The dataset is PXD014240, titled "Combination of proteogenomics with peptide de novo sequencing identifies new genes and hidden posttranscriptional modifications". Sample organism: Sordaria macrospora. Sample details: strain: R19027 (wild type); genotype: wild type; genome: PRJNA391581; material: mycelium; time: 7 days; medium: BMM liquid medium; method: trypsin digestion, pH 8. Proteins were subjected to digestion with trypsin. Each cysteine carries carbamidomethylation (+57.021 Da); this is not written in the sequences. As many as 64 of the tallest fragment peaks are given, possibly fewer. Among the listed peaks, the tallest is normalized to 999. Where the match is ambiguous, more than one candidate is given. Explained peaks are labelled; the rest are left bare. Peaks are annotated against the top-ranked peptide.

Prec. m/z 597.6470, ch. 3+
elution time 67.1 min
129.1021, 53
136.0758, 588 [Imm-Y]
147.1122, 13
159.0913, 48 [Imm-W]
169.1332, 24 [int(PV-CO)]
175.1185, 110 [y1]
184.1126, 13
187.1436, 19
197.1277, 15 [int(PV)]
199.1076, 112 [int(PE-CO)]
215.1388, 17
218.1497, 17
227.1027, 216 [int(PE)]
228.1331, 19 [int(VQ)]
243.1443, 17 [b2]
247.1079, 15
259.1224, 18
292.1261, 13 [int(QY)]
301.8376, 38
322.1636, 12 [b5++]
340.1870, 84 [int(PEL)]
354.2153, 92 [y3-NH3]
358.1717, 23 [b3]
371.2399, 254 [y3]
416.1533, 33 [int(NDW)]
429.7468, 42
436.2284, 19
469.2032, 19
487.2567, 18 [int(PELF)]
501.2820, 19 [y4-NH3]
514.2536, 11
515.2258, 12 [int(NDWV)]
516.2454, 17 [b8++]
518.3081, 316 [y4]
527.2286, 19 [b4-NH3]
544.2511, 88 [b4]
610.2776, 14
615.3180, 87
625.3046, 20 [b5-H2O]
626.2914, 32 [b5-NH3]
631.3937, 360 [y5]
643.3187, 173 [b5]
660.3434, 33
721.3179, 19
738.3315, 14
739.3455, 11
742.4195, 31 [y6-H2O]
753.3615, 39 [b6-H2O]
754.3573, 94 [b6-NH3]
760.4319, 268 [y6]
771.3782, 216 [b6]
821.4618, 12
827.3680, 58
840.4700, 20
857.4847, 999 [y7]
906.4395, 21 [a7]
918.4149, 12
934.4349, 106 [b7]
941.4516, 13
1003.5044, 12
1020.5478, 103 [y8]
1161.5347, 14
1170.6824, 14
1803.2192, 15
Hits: {"KNDWVQYPELFPVR": "firm"}
Modified residues: none | Elemental formula: C85H123N21O22 | Precursor mass error: +2.2 ppm | Bond coverage: 11 of 13 | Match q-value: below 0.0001 | Source protein: Glycine cleavage system P protein (SMACR_05995, A0A8S8ZUT7) | Protein's organism: Sordaria macrospora | Neutral mass: 1789.919 Da | Residues the ladder does not order: K1-N2, P12-V13